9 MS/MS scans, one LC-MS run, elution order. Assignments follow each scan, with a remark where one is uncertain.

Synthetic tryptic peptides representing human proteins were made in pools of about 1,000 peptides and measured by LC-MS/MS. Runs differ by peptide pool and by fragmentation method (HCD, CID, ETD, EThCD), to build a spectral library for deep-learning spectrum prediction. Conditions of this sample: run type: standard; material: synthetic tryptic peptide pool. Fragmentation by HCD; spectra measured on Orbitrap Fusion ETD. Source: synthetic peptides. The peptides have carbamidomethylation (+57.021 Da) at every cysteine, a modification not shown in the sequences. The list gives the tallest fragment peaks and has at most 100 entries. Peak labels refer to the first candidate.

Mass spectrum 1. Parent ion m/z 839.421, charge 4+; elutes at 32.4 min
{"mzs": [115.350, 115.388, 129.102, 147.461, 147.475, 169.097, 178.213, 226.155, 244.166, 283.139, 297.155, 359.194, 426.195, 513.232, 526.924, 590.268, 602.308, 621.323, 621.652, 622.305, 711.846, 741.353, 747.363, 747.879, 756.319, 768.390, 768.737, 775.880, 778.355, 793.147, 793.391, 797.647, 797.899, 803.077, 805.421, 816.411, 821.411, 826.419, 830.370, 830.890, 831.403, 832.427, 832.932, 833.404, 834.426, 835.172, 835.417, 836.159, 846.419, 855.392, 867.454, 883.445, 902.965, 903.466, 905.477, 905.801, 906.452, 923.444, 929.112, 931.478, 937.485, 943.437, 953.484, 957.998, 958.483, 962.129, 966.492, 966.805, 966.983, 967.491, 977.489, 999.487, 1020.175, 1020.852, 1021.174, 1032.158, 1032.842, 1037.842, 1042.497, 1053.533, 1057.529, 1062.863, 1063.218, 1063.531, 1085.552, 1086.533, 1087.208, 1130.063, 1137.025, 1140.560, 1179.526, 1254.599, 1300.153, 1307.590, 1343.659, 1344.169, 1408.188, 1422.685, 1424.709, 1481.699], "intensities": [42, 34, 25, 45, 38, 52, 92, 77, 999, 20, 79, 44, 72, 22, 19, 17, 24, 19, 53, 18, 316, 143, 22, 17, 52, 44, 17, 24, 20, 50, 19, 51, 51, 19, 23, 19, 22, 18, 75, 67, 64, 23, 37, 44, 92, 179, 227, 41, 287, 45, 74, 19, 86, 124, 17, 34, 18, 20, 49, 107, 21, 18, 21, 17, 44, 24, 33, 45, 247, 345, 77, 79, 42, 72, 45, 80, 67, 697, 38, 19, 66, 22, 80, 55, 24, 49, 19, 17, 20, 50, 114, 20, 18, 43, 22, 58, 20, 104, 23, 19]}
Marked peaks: 244.166: y2 | 359.194: y3 | 1053.533: y9 | 1140.560: y10 | 1254.599: y11 | 1422.685: y13 | 711.846: y13 2+ | 747.363: y14 2+ | 775.880: y15 2+ | 832.427: y16 2+ | 937.485: y18 2+ | 1300.153: y26 2+ | 905.477: y27 3+ | 1020.175: y30 3+ | 1062.863: y31 3+ | 1086.533: y32 3+ | 169.097: b2 | 297.155: b3 | 426.195: b4 | 513.232: b5 | 756.319: b7 | 855.392: b8 | 1481.699: b15 | 741.353: b15 2+ | 846.419: b17 2+ | 902.965: b18 2+ | 931.478: b19 2+ | 966.983: b20 2+ | 966.492: b29 3+ | 999.487: b30 3+ | 1037.842: b31 3+ | 129.102: y1-H2O | 226.155: y2-H2O | 906.452: y8-H2O | 957.998: b20-H2O 2+ | 958.483: b20-NH3 2+ | 835.172: precursor-NH3 4+ | 283.139: int(PAN) | 832.932: y16 2+ 13C | 835.417: precursor-NH3 4+ 13C | 903.466: b18 2+ 13C | 905.801: y27 3+ 13C | 967.491: b20 2+ 13C
ID: PAQESQDVSGSRPAAPLIGAPANSEDTHLVDPK
Posterior probability: 99%
Bonds covered: 19 of 32 | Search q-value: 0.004 | Order taken from the database: S9-A15, P16-L17, P21-A22, E25-L29, P32-K33

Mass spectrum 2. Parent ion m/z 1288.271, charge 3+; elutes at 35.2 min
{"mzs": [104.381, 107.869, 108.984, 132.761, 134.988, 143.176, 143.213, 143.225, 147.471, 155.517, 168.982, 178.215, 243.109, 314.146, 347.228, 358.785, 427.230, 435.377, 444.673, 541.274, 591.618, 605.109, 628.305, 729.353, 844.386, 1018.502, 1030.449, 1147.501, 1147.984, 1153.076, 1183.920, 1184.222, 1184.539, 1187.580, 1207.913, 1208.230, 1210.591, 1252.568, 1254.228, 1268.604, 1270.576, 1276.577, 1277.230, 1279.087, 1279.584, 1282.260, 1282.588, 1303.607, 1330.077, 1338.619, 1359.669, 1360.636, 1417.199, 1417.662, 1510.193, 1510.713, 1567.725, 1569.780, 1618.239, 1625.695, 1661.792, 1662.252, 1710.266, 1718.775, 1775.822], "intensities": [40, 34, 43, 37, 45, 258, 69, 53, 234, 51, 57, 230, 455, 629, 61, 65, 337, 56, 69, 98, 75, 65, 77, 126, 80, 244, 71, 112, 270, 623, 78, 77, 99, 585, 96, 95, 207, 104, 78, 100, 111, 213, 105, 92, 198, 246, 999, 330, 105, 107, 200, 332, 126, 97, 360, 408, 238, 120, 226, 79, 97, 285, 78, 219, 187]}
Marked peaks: 1187.580: y11 | 1359.669: y13 | 1569.780: y15 | 1018.502: y20 2+ | 1153.076: y23 2+ | 1210.591: y24 2+ | 1303.607: y26 2+ | 1360.636: y27 2+ | 1417.199: y28 2+ | 1510.193: y30 2+ | 1567.725: y31 2+ | 1618.239: y32 2+ | 1661.792: y33 2+ | 1718.775: y34 2+ | 243.109: b2 | 314.146: b3 | 427.230: b4 | 541.274: b5 | 628.305: b6 | 729.353: b7 | 844.386: b8 | 1030.449: b10 | 1147.501: b23 2+ | 1252.568: b25 2+ | 1338.619: b27 2+ | 1710.266: y34-NH3 2+ | 1330.077: b27-NH3 2+ | 1282.260: precursor-H2O 3+ | 1282.588: precursor-NH3 3+ | 1147.984: b23 2+ 13C | 1510.713: y30 2+ 13C
ID: NQALNSTN(+0.98)GELNADDPTAGHSNAPITAPAEVEVADETK
Posterior probability: 90%
Bonds covered: 16 of 37 | Order taken from the database: N1-Q2, G9-E10, A13-D14, P16-A18, G19-A23, P24-I25, T26-A27, P28-K38

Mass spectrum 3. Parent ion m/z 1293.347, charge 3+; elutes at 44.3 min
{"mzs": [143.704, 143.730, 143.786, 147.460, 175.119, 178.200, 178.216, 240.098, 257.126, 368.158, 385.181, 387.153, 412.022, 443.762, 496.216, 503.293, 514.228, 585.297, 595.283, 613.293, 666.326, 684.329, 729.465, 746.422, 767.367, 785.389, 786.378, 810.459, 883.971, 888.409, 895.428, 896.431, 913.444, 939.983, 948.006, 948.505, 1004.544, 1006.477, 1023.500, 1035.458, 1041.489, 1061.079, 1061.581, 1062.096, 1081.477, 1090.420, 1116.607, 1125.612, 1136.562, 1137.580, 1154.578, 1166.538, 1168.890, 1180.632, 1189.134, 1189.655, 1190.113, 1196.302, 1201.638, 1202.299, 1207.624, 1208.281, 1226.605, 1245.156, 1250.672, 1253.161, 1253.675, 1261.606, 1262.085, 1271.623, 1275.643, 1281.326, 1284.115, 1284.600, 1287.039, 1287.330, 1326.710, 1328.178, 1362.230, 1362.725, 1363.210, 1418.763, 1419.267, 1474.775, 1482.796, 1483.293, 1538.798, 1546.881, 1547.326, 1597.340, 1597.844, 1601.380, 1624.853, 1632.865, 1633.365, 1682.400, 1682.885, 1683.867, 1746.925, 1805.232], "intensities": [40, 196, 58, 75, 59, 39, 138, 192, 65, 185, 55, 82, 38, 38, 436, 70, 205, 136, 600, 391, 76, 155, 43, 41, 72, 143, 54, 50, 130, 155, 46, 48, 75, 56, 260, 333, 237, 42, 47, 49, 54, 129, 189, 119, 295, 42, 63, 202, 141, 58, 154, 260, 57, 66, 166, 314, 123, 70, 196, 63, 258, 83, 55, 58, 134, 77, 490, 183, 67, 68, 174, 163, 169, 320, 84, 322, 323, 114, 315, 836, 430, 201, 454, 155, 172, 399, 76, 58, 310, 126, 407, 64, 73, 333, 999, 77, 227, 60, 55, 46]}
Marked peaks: 175.119: y1 | 503.293: y4 | 729.465: y6 | 1250.672: y10 | 746.422: y12 2+ | 810.459: y13 2+ | 883.971: y14 2+ | 948.006: y15 2+ | 1004.544: y16 2+ | 1061.079: y17 2+ | 1189.134: y19 2+ | 1253.161: y20 2+ | 1326.710: y21 2+ | 1362.230: y22 2+ | 1418.763: y23 2+ | 1482.796: y24 2+ | 1597.340: y26 2+ | 1632.865: y27 2+ | 1682.400: y28 2+ | 514.228: b4 | 613.293: b5 | 684.329: b6 | 785.389: b7 | 913.444: b8 | 1041.489: b9 | 1154.578: b10 | 1474.775: y12-NH3 | 1116.607: y18-NH3 2+ | 1180.632: y19-NH3 2+ | 240.098: b2-H2O | 368.158: b3-H2O | 496.216: b4-H2O | 595.283: b5-H2O | 666.326: b6-H2O | 767.367: b7-H2O | 895.428: b8-H2O | 896.431: b8-NH3 | 1023.500: b9-H2O | 1136.562: b10-H2O | 1137.580: b10-NH3 | 1207.624: b11-H2O | 585.297: a5 | 1287.330: precursor-NH3 3+ | 257.126: int(QQ) | 385.181: int(QQQ) | 948.505: y15 2+ 13C | 1061.581: y17 2+ 13C | 1062.096: y17 2+ 13C2 | 1189.655: y19 2+ 13C | 1253.675: y20 2+ 13C | 1362.725: y22 2+ 13C | 1363.210: y22 2+ 13C2 | 1419.267: y23 2+ 13C | 1483.293: y24 2+ 13C | 1597.844: y26 2+ 13C | 1633.365: y27 2+ 13C | 1682.885: y28 2+ 13C
ID: EQQQVATQQLAFQQQLLQM(+15.99)QQLQQQHLLSLQR picked at isotope +1
Posterior probability: 40%
Competing matches: EQQQVATQQLAFQQQ(+0.98)LLQM(+15.99)QQLQQQHLLSLQR (prob. 30%); EQQQVATQQLAFQ(+0.98)QQLLQM(+15.99)QQLQQQHLLSLQR (prob. 5%)

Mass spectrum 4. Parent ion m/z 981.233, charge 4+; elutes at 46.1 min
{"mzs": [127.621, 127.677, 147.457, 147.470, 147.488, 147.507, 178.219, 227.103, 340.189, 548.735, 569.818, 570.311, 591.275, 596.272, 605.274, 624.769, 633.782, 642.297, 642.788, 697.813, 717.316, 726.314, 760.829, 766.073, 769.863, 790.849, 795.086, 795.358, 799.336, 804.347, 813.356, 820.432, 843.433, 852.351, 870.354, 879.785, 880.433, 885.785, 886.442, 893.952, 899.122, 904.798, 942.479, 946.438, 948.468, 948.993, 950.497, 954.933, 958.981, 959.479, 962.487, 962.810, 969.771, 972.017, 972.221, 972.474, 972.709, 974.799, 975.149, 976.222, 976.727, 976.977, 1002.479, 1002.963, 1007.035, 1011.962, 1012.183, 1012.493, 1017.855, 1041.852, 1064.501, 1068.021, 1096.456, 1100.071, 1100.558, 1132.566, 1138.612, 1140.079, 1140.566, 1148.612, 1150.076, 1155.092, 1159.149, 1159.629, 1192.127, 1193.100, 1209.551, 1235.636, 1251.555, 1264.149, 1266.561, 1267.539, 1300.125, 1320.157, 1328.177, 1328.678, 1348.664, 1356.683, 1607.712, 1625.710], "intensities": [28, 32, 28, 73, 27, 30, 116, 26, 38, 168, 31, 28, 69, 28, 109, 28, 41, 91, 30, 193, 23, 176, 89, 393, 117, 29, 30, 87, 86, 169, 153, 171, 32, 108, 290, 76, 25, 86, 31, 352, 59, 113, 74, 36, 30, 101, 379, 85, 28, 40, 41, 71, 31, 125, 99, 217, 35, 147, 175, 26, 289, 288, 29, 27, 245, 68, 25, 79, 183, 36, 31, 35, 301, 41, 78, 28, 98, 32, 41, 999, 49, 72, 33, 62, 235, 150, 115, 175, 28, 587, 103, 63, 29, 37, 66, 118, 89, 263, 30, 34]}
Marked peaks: 1138.612: y10 | 569.818: y10 2+ | 820.432: y15 2+ | 893.952: y16 2+ | 950.497: y17 2+ | 1007.035: y18 2+ | 1100.071: y19 2+ | 1148.612: y20 2+ | 766.073: y20 3+ | 1192.127: y21 2+ | 795.086: y21 3+ | 1235.636: y22 2+ | 1264.149: y23 2+ | 1328.177: y24 2+ | 885.785: y24 3+ | 904.798: y25 3+ | 942.479: y26 3+ | 1017.855: y28 3+ | 1132.566: y31 3+ | 799.336: b6 | 870.354: b7 | 1096.456: b9 | 548.735: b9 2+ | 1209.551: b10 | 605.274: b10 2+ | 1266.561: b11 | 633.782: b11 2+ | 697.813: b12 2+ | 726.314: b13 2+ | 1625.710: b15 | 813.356: b15 2+ | 954.933: b17 2+ | 1068.021: b19 2+ | 1140.079: y20-NH3 2+ | 852.351: b7-H2O | 596.272: b10-H2O 2+ | 624.769: b11-H2O 2+ | 717.316: b13-H2O 2+ | 760.829: b14-H2O 2+ | 1607.712: b15-H2O | 804.347: b15-H2O 2+ | 1002.479: b18-H2O 2+ | 1002.963: b18-NH3 2+ | 976.727: precursor-NH3 4+ | 227.103: int(PE) | 340.189: int(PEL) | 570.311: y10 2+ 13C | 976.977: precursor-NH3 4+ 13C | 1100.558: y19 2+ 13C | 1140.566: y20-NH3 2+ 13C | 1328.678: y24 2+ 13C
ID: IDCHWSAPELGQGSSPWLLFTSNQAPGGTHKCILR picked at isotope +1
Posterior probability: 80%

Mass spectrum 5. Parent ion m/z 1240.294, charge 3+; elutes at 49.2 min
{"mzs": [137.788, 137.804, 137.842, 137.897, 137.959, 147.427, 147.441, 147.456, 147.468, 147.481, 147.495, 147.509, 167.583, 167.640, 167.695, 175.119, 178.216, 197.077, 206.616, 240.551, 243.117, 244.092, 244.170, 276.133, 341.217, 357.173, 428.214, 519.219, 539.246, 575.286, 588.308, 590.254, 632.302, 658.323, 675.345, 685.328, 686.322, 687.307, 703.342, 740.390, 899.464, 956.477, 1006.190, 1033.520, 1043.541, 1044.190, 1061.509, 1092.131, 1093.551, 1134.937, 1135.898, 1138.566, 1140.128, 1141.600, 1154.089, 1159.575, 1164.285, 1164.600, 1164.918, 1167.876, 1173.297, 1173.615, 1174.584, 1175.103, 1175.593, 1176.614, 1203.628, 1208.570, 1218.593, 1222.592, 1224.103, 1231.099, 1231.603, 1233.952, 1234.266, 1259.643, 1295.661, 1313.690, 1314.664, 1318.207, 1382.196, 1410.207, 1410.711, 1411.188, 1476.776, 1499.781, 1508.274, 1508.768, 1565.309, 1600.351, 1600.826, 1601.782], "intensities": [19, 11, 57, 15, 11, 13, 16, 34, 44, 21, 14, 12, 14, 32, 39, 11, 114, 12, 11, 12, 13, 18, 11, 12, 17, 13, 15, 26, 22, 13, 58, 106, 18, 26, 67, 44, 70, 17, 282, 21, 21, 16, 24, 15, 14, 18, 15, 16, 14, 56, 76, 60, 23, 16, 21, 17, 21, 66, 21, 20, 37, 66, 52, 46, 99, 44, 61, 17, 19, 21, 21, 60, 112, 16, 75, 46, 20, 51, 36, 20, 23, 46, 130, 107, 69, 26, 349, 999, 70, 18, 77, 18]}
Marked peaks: 175.119: y1 | 1175.593: y11 | 588.308: y11 2+ | 1174.584: y22 2+ | 1224.103: y23 2+ | 1259.643: y24 2+ | 1382.196: y27 2+ | 1410.711: y28 2+ | 1508.768: y30 2+ | 1565.309: y31 2+ | 1600.826: y32 2+ | 244.092: b3 | 519.219: b5 | 590.254: b6 | 703.342: b7 | 899.464: b9 | 956.477: b10 | 1061.509: y10-NH3 | 1476.776: y30-CH4SO 2+ | 1499.781: y30-H2O 2+ | 685.328: b7-H2O | 686.322: b7-NH3 | 675.345: a7 | 1234.266: precursor-H2O 3+ | 276.133: int(FQ) | 428.214: int(PVGSS) | 1175.103: y22 2+ 13C | 1176.614: y11 13C
ID: GADFQALPVGSSAAVAPLGLQ(+0.98)LM(+15.99)CTAPPGAVQGHWAR
Posterior probability: 40%

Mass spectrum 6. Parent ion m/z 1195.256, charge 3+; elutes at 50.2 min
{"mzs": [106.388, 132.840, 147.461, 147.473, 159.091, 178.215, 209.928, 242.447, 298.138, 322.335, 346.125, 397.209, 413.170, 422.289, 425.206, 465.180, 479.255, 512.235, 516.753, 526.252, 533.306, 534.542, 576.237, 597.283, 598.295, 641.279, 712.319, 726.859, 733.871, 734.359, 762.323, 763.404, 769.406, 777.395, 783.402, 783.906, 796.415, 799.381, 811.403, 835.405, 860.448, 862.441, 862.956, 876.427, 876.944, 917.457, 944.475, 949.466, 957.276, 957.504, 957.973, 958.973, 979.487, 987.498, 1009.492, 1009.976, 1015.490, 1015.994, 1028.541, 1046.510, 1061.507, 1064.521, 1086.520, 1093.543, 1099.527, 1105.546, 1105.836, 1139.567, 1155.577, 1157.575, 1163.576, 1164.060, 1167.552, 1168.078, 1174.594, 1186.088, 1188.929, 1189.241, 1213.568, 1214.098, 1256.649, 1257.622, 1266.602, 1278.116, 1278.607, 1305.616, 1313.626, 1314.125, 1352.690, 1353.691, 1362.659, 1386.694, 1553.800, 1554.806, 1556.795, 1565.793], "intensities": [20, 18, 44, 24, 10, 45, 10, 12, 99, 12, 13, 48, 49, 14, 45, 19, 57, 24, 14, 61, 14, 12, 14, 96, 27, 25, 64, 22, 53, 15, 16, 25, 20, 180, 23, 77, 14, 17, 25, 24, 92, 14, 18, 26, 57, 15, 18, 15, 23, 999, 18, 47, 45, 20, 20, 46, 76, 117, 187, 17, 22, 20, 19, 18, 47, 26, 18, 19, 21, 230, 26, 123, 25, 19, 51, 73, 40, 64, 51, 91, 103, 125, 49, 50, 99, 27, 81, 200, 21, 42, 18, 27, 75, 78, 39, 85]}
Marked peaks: 425.206: y3 | 763.404: y6 | 860.448: y7 | 957.504: y8 | 479.255: y8 2+ | 1028.541: y9 | 1157.575: y10 | 1256.649: y11 | 1553.800: y14 | 777.395: y14 2+ | 1009.492: y17 2+ | 979.487: b9 | 1352.690: b12 | 733.871: b13 2+ | 1565.793: b14 | 783.402: b14 2+ | 876.427: b15 2+ | 957.973: b16 2+ | 1015.490: b17 2+ | 1099.527: b19 2+ | 1164.060: b20 2+ | 1213.568: b21 2+ | 1278.116: b22 2+ | 1313.626: b23 2+ | 1139.567: y10-H2O | 1163.576: y20-H2O 2+ | 1362.659: y23-NH3 2+ | 397.209: b4-H2O | 512.235: b5-H2O | 949.466: b16-NH3 2+ | 1188.929: precursor-H2O 3+ | 1189.241: precursor-NH3 3+ | 298.138: int(PAE) | 413.170: int(DPAE) | 465.180: int(WYD) | 526.252: int(PAEVE) | 533.306: int(PPPQI) | 597.283: int(PAEVEA) | 159.091: immonium W | 598.295: int(PAEVEA) 13C | 783.906: b14 2+ 13C | 1015.994: b17 2+ 13C | 1278.607: b22 2+ 13C | 1314.125: b23 2+ 13C | 1353.691: b12 13C | 1554.806: y14 13C
ID: ISVDDALQHPYINVWYDPAEVEAPPPQIYDK picked at isotope +1
Posterior probability: 90%
Bonds covered: 15 of 30 | Order taken from the database: I1-H9, P10-I12, P18-A19, P26-I28, Y29-K31

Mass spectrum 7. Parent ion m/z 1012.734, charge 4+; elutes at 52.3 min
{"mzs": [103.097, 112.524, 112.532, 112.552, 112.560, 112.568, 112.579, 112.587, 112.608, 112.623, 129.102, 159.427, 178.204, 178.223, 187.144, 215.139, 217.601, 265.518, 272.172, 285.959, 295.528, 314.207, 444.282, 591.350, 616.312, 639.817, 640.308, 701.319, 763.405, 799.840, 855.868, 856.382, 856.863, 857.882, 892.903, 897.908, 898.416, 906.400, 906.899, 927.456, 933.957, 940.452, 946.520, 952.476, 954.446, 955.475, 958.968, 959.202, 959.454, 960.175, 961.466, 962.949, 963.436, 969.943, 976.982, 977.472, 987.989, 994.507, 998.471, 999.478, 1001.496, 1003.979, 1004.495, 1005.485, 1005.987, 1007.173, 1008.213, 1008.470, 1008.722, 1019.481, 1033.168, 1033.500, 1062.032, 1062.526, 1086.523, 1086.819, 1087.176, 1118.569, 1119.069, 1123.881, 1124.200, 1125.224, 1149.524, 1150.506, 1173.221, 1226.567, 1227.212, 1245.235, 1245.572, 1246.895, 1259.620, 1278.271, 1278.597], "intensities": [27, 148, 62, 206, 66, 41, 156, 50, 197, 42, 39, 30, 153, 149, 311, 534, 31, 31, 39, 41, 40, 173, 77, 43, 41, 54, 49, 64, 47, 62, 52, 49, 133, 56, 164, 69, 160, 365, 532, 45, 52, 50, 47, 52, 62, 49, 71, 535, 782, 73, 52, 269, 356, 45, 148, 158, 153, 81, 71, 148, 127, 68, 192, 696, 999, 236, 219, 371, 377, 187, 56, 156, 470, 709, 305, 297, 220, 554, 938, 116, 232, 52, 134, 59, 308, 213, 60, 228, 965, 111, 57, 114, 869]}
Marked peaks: 272.172: y2 | 616.312: y6 | 1149.524: y11 | 976.982: y18 2+ | 1005.485: y19 2+ | 1062.032: y20 2+ | 1118.569: y21 2+ | 1123.881: y30 3+ | 1245.235: y33 3+ | 1278.271: y34 3+ | 215.139: b2 | 314.207: b3 | 799.840: b13 2+ | 856.863: b14 2+ | 906.400: b15 2+ | 962.949: b16 2+ | 1019.481: b17 2+ | 1259.620: y12-H2O | 954.446: b16-NH3 2+ | 187.144: a2 | 1008.213: precursor-NH3 4+ | 906.899: b15 2+ 13C | 963.436: b16 2+ 13C | 977.472: y18 2+ 13C | 1005.987: y19 2+ 13C | 1008.470: precursor-NH3 4+ 13C | 1008.722: precursor-NH3 4+ 13C2 | 1062.526: y20 2+ 13C | 1119.069: y21 2+ 13C | 1124.200: y30 3+ 13C | 1245.572: y33 3+ 13C | 1278.597: y34 3+ 13C
ID: TLVGCFLCTDRDCNVILGSAQEFLKPSDSFSAGEPR picked at isotope +1
Posterior probability: 65%
Competing matches: TLVGCFLCTDRDCNVILGSAQ(+0.98)EFLKPSDSFSAGEPR (prob. 15%)
Either deamidation, or the instrument picked a heavier isotope.

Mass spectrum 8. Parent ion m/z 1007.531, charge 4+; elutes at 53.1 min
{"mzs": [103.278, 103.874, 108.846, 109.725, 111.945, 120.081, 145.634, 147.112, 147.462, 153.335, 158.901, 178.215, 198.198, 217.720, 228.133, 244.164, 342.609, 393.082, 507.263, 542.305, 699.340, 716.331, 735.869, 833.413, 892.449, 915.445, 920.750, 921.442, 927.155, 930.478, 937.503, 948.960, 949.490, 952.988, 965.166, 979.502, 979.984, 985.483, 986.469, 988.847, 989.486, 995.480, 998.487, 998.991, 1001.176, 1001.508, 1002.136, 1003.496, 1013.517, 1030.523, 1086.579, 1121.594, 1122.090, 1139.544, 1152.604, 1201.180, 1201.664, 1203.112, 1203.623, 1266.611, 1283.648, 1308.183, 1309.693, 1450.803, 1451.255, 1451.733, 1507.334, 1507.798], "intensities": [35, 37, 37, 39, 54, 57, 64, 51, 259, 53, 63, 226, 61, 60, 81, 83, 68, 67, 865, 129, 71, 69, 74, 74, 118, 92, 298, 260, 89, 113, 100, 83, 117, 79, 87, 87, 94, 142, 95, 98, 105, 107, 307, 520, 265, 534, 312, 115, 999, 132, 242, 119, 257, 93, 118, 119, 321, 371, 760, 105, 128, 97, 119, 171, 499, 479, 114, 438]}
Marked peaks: 542.305: y5 | 1013.517: y9 | 507.263: y9 2+ | 1001.508: b17 2+ | 1086.579: b19 2+ | 1122.090: b20 2+ | 1203.623: b21 2+ | 1451.255: b26 2+ | 1507.798: b27 2+ | 1451.733: b26 2+ 13C
ID: KPLRYEASTNELIN(+0.98)EELGIAYPIIDGIPNM(+15.99)IPQAAR
Posterior probability: 30%
Competing matches: KPLRYEASTN(+0.98)ELINEELGIAYPIIDGIPNM(+15.99)IPQAAR (prob. 25%)
Localization is not certain.

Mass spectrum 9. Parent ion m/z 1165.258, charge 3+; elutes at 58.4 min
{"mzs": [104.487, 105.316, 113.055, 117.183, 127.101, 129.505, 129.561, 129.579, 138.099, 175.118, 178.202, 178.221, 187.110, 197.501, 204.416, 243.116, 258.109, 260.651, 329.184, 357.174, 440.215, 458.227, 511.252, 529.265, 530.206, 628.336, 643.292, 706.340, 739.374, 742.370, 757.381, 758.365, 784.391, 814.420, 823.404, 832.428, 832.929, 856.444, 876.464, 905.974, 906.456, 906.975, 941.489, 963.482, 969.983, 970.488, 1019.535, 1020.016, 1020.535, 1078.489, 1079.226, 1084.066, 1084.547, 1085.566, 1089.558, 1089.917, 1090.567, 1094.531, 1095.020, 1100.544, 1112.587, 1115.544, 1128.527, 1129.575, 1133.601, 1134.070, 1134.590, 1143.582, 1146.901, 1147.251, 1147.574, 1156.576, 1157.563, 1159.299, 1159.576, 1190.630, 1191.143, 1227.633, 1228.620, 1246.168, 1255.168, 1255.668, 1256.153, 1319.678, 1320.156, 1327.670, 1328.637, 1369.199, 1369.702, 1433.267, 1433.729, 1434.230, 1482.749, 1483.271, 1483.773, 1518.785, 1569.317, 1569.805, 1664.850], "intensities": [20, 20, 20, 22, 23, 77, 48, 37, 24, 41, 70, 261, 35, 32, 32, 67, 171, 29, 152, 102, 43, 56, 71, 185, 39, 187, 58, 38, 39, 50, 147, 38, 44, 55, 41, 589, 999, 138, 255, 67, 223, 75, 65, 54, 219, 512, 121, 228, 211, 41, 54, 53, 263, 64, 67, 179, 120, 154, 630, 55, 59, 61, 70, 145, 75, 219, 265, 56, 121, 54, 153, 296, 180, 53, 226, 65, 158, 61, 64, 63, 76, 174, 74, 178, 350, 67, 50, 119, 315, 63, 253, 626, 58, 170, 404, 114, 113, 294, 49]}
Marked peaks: -
ID: unidentified